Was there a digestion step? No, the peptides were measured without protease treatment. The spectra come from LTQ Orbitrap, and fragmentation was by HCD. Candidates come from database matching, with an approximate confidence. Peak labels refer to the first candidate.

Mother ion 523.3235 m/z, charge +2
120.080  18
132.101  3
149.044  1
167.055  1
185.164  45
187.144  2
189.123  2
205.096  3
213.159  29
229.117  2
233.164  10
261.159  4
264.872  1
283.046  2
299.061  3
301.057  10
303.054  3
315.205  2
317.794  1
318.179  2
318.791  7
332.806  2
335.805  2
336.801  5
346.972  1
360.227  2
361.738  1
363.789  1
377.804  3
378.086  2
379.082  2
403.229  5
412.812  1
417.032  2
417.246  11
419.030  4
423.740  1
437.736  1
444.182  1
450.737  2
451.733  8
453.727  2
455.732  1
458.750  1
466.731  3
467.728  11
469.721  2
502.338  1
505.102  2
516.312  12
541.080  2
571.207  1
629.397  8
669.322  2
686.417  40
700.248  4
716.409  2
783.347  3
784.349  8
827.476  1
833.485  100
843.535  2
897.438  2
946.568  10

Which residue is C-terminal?
V, that is, valine.

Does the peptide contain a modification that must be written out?
Nope.

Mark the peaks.
833.485 -> y7, 185.164 -> a2, 686.417 -> y6, 213.159 -> b2, 120.080 -> imm. F, 516.312 -> y4, 417.246 -> b4, 233.164 -> int(LF-CO), 946.568 -> y8, 629.397 -> y5, 403.229 -> y3, 261.159 -> int(LF), 205.096 -> int(FG), 318.179 -> int(LFG), 360.227 -> b3, 315.205 -> y5(2+), 229.117 -> y2-H2O

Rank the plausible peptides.
VLFGLLREV
Certainty: very strong, 99%

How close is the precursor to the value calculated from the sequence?
The error is -0.7 ppm, given a calculated m/z of 523.3239.

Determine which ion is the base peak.
The peak at m/z 833.485 comes from y7, that is, the last 7 residues (FGLLREV), charge 1+.